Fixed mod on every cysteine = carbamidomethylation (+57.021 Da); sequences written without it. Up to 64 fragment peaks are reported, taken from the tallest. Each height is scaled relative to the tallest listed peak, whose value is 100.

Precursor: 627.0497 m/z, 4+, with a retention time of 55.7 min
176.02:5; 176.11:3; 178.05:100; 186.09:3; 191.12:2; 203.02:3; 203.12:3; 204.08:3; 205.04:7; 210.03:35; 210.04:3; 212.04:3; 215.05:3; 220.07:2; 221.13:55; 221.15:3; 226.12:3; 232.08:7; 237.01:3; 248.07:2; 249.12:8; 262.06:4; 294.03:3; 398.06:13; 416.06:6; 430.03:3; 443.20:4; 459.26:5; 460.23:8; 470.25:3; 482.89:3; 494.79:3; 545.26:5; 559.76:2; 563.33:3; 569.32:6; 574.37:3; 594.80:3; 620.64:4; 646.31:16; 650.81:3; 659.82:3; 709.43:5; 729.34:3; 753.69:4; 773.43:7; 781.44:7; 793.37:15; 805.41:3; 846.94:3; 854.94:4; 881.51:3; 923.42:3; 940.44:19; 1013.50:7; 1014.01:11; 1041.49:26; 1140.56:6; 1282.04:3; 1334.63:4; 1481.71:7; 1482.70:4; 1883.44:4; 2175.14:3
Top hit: TFACSETVKFGHVTFFWNGNR
Confidence: near certain, 99%
Mods: only the fixed ones; Molecular formula: C115H161N31O31S; Calculated monoisotopic mass: 2504.1695 Da; Precursor error: +0.1 ppm; Share of listed intensity explained: 40%; Bond coverage: 13 of 20; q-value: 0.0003; Order not fixed by the main ion series: T1-F2, S5-T7, G11-H12, N18-R21
Assignments: 221.13 is a2 | 249.12 is b2 | 443.20 is y4-NH3 | 460.23 is y4 | 620.64 is b16+++ | 646.31 is y5 | 729.34 is y18+++ | 793.37 is y6 | 805.41 is y13++ | 854.94 is y14++ | 923.42 is y7-NH3 | 940.44 is y7 | 1013.50 is y17++ | 1014.01 is y17++ M+1 | 1041.49 is y8 | 1140.56 is y9 | 1334.63 is y11 | 1481.71 is y12

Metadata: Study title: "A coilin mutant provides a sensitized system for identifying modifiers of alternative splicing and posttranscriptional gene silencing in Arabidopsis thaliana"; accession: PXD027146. Origin (species): Arabidopsis thaliana. The sample: strain: Col-0; material: seedlings; time: 2 weeks old. The enzyme used for digestion was trypsin. Peptides were fragmented with HCD and the spectra were recorded on Q Exactive.